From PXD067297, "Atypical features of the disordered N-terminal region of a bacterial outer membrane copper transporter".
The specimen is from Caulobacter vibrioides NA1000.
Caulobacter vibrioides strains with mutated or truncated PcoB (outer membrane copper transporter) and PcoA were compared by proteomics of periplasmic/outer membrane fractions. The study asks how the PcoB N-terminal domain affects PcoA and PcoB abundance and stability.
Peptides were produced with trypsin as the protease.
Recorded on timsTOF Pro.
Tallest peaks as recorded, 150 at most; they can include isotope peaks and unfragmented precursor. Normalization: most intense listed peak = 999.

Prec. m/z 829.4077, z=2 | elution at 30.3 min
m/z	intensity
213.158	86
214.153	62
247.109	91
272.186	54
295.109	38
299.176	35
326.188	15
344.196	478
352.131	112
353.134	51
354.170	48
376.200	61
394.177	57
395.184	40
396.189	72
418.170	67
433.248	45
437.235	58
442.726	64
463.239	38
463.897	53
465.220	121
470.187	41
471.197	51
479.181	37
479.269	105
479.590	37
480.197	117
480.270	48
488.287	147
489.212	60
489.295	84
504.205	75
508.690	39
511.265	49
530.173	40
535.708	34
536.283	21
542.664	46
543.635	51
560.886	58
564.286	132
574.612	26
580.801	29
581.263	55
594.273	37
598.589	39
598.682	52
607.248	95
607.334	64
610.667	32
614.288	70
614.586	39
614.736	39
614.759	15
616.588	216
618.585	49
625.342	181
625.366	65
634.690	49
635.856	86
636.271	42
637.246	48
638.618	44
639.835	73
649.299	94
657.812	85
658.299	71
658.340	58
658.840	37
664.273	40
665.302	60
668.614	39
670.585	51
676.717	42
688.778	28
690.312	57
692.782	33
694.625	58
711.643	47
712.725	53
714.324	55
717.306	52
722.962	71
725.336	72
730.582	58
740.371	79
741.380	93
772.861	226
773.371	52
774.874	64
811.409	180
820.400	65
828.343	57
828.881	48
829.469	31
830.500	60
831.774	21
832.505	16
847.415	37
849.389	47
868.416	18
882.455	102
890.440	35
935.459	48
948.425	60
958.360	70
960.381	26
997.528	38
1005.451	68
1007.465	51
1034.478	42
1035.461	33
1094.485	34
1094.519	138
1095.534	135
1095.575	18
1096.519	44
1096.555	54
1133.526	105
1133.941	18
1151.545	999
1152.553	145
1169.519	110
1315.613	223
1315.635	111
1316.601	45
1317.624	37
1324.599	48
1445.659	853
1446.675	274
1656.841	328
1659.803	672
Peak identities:
- b2, 213.16
- MY internal, 295.11
- b3-H2O, 326.19
- b3, 344.20
- MYG internal, 352.13
- MYG internal isotope, 353.13
- VMY internal, 394.18
- PDAAD internal, 470.19
- y4, 488.29
- y4 isotope, 489.30
- a5, 536.28
- b5, 564.29
- PDAADH internal, 607.25
- y5, 625.34
- y12-NH3^2, 649.30
- y12^2, 657.81
- y13-H2O^2, 714.32
- y6, 740.37
- y14^2, 772.86
- y7, 811.41
- parent-H2O^2, 820.40
- b8, 847.42
- y8, 882.46
- y10, 1094.52
- y11-H2O, 1133.53
- y11, 1151.55
- y11 isotope, 1152.55
- y13, 1445.66
Possible peptides:
1. IVMYGPDAADHPMLK (firm)
Mods: none | Precursor error: +0.3 ppm | Bond coverage: 10 of 14 | Protein: 23S rRNA methyltransferase (CCNA_01245, A0A0H3C6W2) | Protein positions: 52-66 | Residues whose order the peaks leave open: P6-D7, P12-K15